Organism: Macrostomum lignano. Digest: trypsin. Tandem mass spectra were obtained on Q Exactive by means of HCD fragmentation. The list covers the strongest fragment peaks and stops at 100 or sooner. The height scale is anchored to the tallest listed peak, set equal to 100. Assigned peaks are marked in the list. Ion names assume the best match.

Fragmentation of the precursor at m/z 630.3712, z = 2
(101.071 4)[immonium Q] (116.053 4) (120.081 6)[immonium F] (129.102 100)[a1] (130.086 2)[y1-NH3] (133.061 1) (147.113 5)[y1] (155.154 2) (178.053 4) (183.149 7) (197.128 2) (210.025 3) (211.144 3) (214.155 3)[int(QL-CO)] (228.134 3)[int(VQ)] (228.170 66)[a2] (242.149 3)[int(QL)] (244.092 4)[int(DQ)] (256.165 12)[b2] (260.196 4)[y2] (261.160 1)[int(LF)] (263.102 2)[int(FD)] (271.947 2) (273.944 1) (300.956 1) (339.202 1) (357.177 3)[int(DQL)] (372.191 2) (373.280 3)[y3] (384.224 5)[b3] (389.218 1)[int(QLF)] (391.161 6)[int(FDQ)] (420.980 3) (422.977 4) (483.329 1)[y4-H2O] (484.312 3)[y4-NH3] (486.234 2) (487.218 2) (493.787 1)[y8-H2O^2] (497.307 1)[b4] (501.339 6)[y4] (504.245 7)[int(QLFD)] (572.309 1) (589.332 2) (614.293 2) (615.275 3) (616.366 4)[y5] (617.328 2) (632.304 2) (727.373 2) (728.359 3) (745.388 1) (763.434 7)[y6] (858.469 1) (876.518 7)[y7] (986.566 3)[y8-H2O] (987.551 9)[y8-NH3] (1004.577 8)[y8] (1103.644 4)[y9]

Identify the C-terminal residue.
Lysine (K).

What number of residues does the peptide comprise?
10 residues in total.

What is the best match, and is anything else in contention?
(cam)-VVQLFDQLLK, probable

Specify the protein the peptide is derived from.
VWFD domain-containing protein (A0A1I8H5S9), residues 712 to 721; the same sequence is also encoded elsewhere (other genes: 3).

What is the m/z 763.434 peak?
That peak, m/z 763.434, is y6: the last 6 residues (FDQLLK), charge 1+.